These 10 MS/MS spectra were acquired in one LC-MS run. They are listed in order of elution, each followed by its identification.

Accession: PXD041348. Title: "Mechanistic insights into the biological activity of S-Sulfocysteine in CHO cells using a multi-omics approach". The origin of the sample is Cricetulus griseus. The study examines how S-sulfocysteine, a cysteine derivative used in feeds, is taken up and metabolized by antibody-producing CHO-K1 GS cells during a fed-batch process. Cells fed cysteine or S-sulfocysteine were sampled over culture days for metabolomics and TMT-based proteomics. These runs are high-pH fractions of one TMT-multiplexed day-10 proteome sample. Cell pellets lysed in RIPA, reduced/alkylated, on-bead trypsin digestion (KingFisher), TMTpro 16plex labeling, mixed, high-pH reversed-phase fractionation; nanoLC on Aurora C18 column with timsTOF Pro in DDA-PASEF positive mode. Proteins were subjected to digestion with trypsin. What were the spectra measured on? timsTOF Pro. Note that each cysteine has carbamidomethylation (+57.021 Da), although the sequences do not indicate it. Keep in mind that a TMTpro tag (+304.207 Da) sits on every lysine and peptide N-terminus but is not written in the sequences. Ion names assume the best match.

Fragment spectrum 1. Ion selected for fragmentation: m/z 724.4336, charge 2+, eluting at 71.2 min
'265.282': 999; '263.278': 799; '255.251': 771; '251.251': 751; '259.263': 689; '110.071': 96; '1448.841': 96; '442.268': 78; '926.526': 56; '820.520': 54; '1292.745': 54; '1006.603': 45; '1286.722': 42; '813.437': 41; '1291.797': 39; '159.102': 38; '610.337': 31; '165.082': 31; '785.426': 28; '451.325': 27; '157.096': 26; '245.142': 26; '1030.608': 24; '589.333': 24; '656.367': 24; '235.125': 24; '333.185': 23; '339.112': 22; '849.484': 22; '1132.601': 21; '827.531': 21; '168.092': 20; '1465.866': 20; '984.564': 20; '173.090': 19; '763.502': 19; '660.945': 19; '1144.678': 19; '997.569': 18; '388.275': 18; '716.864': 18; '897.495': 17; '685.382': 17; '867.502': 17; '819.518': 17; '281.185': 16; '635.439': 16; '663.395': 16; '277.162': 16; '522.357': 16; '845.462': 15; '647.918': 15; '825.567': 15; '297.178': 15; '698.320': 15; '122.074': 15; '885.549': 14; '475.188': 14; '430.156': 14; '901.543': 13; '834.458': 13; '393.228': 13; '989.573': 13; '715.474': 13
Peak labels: 110.071 [Imm-H], 442.268 [b1], 451.325 [y1], 522.357 [y2], 610.337 [b2-H2O], 635.439 [y3], 685.382 [b3], 763.502 [y4], 813.437 [b4], 820.520 [y5], 926.526 [b5], 989.573 [y6-NH3], 997.569 [b6], 1006.603 [y6]
Best candidate: HWGQIAK
Reliability: fairly high, 90%

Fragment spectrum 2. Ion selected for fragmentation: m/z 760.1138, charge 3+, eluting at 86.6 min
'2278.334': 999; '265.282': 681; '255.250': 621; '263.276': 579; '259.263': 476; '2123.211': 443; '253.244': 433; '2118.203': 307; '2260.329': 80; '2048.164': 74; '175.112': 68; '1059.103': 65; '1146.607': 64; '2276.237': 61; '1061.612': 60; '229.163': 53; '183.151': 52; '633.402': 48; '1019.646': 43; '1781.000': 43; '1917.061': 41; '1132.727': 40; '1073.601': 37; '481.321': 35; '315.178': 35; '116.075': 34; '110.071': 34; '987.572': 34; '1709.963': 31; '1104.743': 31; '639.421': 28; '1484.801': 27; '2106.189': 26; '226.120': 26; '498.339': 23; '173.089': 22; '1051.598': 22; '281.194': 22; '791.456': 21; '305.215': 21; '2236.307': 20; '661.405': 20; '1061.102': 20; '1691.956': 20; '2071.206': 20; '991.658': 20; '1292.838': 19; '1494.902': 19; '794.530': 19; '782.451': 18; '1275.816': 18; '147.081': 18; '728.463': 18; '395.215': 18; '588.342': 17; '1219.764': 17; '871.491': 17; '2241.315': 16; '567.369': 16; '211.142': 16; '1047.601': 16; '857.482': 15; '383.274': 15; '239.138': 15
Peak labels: 305.215 [intact tag], 383.274 [y3-H2O], 498.339 [y4], 782.451 [b10-H2O^2], 791.456 [b10^2], 794.530 [b2], 871.491 [y8], 991.658 [a4], 1019.646 [b4], 1132.727 [b5], 1146.607 [y11], 1219.764 [b6], 1484.801 [y14], 1691.956 [b11-H2O], 1709.963 [b11], 1781.000 [b12], 2278.334 [prec]
Best candidate: GKPQISTSSSQAPLLR
Reliability: fairly high, 90%

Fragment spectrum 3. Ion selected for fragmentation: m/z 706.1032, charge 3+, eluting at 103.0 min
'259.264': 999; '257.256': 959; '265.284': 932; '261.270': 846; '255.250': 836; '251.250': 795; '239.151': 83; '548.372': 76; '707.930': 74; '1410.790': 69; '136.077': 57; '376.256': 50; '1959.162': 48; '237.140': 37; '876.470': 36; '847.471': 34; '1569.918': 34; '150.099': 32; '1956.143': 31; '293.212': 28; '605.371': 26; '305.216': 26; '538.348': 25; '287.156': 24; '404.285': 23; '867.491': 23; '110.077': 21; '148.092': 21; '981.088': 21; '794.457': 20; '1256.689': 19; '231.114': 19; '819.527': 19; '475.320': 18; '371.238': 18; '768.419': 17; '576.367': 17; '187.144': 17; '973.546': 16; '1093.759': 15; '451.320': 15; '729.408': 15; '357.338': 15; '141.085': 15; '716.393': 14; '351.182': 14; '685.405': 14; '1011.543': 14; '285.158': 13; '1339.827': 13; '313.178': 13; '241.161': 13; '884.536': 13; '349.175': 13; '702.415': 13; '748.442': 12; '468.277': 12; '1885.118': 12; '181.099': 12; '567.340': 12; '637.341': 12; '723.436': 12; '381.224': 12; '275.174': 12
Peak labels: 305.216 [intact tag], 376.256 [b1], 451.320 [y1], 475.320 [b2], 548.372 [y2], 576.367 [b3], 723.436 [b4], 1093.759 [y4]
Best candidate: AVTFANDLKPK
Reliability: fairly high, 90%

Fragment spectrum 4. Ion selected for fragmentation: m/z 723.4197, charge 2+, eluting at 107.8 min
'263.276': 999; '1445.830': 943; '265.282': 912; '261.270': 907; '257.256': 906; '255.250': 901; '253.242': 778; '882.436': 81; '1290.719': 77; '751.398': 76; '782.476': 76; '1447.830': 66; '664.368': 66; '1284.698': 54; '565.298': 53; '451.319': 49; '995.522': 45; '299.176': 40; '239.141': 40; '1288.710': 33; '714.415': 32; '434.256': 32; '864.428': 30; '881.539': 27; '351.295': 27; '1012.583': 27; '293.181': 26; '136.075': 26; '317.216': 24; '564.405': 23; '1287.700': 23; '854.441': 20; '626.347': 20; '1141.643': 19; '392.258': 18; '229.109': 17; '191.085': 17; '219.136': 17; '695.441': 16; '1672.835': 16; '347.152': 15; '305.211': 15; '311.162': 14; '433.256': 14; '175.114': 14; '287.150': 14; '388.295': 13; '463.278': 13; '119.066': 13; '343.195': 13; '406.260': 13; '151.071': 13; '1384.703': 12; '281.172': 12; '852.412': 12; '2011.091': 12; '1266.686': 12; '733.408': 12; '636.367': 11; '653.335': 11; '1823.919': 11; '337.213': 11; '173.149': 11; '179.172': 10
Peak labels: 406.260 [a1], 434.256 [b1], 451.319 [y1], 564.405 [y2], 565.298 [b2], 636.367 [a3], 664.368 [b3], 695.441 [y3], 714.415 [prec-H2O^2], 751.398 [b4], 782.476 [y4], 854.441 [a5], 864.428 [b5-H2O], 881.539 [y5], 882.436 [b5], 995.522 [b6], 1012.583 [y6], 1445.830 [prec]
Best candidate: EMVSMLK
Reliability: fairly high, 90%

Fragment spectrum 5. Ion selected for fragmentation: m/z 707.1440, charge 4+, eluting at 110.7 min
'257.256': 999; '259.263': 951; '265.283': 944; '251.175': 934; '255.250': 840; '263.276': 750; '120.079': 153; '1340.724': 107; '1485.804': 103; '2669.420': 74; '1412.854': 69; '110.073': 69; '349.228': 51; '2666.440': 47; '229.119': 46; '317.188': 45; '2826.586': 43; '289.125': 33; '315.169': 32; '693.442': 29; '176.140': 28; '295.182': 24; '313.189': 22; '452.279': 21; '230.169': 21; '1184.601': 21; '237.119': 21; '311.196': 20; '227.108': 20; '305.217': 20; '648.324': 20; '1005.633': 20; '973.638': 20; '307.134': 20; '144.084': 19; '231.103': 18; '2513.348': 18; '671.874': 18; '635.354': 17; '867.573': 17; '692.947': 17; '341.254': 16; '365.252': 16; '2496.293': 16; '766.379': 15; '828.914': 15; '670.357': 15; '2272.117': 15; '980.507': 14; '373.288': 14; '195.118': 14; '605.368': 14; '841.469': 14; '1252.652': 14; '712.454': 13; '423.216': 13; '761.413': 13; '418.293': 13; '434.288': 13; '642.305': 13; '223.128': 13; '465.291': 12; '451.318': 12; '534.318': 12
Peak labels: 120.079 [Imm-F], 434.288 [y4^2], 452.279 [b1], 828.914 [y12^2], 867.573 [y4], 1340.724 [y8], 1485.804 [b9]
Best candidate: FLKGDGSGDPCTDLFKR
Reliability: fairly high, 90%

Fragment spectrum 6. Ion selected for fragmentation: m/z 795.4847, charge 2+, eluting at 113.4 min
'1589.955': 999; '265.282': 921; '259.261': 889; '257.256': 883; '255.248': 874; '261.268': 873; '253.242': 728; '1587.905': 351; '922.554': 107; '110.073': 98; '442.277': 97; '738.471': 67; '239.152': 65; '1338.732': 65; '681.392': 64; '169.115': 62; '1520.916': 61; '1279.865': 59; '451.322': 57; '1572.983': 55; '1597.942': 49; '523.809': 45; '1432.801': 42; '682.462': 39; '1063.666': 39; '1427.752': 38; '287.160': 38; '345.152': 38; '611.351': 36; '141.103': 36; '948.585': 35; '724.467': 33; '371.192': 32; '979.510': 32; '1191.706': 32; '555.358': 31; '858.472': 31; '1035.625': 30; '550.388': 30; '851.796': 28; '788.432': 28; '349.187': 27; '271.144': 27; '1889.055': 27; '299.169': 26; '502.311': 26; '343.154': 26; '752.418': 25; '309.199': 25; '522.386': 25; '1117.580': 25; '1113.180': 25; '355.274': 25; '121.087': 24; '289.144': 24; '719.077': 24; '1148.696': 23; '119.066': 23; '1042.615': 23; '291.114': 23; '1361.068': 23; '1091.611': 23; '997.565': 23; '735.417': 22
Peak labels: 110.073 [Imm-H], 442.277 [b1], 451.322 [y1], 555.358 [b2], 1035.625 [y6], 1148.696 [y7]
Best candidate: HLIWDLGK
Reliability: fairly high, 85%

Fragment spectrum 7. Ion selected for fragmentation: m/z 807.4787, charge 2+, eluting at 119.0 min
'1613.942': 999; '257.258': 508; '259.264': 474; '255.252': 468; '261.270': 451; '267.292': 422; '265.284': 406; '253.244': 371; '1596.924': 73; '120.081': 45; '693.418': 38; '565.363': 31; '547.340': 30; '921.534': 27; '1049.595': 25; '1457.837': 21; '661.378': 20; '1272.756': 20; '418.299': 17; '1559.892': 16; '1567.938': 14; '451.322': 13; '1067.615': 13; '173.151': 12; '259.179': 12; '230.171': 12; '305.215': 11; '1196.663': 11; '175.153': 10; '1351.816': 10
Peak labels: 120.081 [Imm-F], 305.215 [intact tag], 418.299 [b1], 451.322 [y1], 547.340 [b2], 565.363 [y2], 661.378 [b3], 693.418 [y3], 921.534 [b5], 1049.595 [b6], 1067.615 [y6], 1196.663 [y7], 1613.942 [prec]
Best candidate: IENFLQNK
Reliability: fairly high, 90%

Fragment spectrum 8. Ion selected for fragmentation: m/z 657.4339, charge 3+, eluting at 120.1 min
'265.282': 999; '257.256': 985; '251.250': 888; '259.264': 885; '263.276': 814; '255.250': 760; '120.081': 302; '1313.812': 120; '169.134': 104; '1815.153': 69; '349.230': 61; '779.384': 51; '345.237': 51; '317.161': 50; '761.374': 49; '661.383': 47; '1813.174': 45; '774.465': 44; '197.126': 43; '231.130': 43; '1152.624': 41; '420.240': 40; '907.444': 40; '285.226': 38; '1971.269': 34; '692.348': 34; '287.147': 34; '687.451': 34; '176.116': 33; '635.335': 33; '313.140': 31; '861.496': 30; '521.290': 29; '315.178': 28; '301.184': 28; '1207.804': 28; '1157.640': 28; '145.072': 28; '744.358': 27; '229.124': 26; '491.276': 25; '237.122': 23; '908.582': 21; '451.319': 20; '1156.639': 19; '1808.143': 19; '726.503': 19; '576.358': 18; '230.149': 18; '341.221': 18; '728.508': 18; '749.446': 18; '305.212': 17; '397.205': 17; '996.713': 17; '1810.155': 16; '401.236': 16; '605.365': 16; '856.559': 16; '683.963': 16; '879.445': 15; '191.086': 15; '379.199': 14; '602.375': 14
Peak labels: 305.212 [intact tag], 420.240 [b1], 451.319 [y1], 491.276 [b2], 661.383 [b4], 683.963 [y7^2], 774.465 [b5], 861.496 [b6]
Best candidate: DAIGISLLKK
Reliability: fairly high, 90%

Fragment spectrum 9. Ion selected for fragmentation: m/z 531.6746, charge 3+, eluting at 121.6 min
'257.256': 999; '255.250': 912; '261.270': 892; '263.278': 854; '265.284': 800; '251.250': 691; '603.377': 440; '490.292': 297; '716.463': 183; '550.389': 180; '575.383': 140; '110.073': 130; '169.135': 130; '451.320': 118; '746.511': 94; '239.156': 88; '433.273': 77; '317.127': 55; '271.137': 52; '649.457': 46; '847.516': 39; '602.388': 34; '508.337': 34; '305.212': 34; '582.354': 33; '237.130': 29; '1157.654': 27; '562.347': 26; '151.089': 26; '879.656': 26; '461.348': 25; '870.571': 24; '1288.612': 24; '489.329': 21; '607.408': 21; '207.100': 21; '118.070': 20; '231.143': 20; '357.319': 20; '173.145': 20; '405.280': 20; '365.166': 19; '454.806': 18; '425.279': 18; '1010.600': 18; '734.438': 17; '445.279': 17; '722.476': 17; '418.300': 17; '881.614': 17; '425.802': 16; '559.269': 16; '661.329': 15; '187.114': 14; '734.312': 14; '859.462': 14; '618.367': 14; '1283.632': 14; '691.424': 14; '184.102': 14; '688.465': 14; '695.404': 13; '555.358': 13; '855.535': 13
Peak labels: 305.212 [intact tag], 405.280 [a1], 433.273 [b1], 451.320 [y1], 490.292 [b2], 550.389 [y2], 575.383 [a3], 603.377 [b3], 649.457 [y3], 688.465 [a4], 716.463 [b4], 746.511 [y4]
Best candidate: QGLLMPVVK
Reliability: high, 99%

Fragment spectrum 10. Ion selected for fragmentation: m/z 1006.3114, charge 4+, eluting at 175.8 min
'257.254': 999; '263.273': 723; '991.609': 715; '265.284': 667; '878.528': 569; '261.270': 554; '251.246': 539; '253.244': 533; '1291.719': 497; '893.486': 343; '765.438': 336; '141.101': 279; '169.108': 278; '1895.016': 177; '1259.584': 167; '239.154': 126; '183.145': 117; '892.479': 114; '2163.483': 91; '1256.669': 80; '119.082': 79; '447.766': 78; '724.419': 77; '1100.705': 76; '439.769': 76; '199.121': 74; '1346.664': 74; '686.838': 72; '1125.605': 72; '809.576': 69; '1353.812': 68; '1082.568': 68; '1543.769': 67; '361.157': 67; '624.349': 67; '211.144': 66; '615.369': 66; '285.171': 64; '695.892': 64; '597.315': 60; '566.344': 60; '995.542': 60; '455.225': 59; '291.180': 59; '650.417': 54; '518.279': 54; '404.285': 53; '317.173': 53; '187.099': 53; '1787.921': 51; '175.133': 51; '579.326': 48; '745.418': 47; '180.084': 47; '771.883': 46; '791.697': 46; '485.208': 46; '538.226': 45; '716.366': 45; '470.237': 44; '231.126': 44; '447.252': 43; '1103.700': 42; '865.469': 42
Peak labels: 404.285 [b1], 447.252 [y5^2], 566.344 [y2], 650.417 [b3], 695.892 [y10^2], 745.418 [y11^2], 765.438 [b4], 878.528 [b5], 893.486 [y5], 991.609 [b6], 1291.719 [y9], 1895.016 [b14]
Best candidate: VFVDLLPAAQCTQFINQLLGVVPLSTPTEDK
Reliability: fairly high, 90%